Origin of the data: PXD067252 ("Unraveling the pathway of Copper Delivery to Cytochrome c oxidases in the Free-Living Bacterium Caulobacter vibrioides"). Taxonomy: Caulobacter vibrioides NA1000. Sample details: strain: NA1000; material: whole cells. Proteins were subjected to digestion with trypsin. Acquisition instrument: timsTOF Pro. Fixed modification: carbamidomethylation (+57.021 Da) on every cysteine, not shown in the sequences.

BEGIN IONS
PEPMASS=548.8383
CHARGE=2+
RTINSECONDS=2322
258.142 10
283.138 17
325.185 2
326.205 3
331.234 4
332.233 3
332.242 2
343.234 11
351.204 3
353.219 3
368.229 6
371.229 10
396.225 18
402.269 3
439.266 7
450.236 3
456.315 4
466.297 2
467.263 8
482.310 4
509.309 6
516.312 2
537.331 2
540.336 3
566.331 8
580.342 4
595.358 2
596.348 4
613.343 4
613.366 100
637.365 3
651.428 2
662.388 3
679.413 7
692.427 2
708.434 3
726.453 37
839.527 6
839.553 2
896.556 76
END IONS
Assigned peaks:
y3 +LAK 331.234
y4 +A 402.269
y5 +N 516.312
y6 +P 613.366
y7 +L 726.453
y8 +L 839.527
y9 +G 896.556
b3 +SIG 258.142
b4 +L 371.229
y6-17 596.348
b4-18 353.219
b5-18 466.297
a4 343.234
int(PNA) 283.138
int(LPN) 325.185
int(LPNA) 396.225
int(PNALA) 467.263
Candidate: SIGLLPNALAK 0.99
Modifications: none; Formula: C50H89N13O14; Precursor error: -2.9 ppm; Matched intensity: 78%; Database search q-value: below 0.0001; Observed mass: 1095.662 Da